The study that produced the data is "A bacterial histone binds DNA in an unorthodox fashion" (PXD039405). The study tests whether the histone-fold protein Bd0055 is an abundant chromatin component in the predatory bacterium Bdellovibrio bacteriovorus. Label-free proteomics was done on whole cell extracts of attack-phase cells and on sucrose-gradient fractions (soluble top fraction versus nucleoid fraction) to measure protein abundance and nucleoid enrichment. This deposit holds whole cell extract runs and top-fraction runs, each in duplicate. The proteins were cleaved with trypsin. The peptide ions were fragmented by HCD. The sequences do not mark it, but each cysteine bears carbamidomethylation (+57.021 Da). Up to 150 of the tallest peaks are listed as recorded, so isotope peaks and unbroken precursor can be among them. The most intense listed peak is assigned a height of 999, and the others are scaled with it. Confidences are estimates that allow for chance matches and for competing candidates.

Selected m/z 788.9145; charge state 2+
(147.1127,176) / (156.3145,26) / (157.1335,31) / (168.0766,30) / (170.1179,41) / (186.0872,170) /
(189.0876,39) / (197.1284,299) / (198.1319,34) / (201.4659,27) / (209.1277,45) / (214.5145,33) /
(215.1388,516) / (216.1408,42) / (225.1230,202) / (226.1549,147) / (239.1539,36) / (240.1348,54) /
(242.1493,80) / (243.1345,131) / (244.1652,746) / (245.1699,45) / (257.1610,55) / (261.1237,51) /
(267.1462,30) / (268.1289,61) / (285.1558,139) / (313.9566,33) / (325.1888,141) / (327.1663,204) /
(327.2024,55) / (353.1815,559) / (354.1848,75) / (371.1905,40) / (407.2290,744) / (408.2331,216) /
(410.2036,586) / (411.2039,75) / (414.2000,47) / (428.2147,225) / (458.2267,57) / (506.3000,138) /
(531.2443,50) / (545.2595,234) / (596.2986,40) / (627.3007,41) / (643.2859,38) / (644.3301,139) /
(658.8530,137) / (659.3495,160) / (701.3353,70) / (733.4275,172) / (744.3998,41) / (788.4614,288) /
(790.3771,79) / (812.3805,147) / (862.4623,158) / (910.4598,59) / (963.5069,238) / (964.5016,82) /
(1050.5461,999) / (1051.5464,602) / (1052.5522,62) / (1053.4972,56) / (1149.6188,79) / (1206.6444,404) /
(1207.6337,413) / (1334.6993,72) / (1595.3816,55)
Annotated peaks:
147.11	y1
186.09	int. QG
189.09	int. ST
215.14	a2
216.14	a2 isotope
225.12	b2-18
226.15	y2-18
242.15	int. IQ
243.13	b2
244.17	y2
245.17	y2 isotope
261.12	int. YP
285.16	int. QGV
327.20	int. NLV
353.18	b3-18
354.18	b3-18 isotope
371.19	b3
407.23	y3
408.23	y3 isotope
410.20	b4-18
411.20	b4-18 isotope
428.21	b4
458.23	int. TENL
506.30	y4
596.30	b6-18
658.85	y12-18^2
659.35	y12-17^2
733.43	y6
862.46	y7
963.51	y8
964.50	y8 isotope
1050.55	y9
1051.55	y9 isotope
1052.55	y9 2nd isotope
1149.62	y10
1206.64	y11
1334.70	y12
Peptide matches:
#1 EIQGVSTENLVYPK, 99%
PTMs: none | Calculated monoisotopic mass: 1575.8144 Da | Precursor mass error: +0.0 ppm | Share of listed intensity explained: 74% | Backbone bonds with an ion: 11 of 13 | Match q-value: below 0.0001 | Protein: Outer membrane beta-barrel domain-containing protein (Bd0829, Q6MPL9)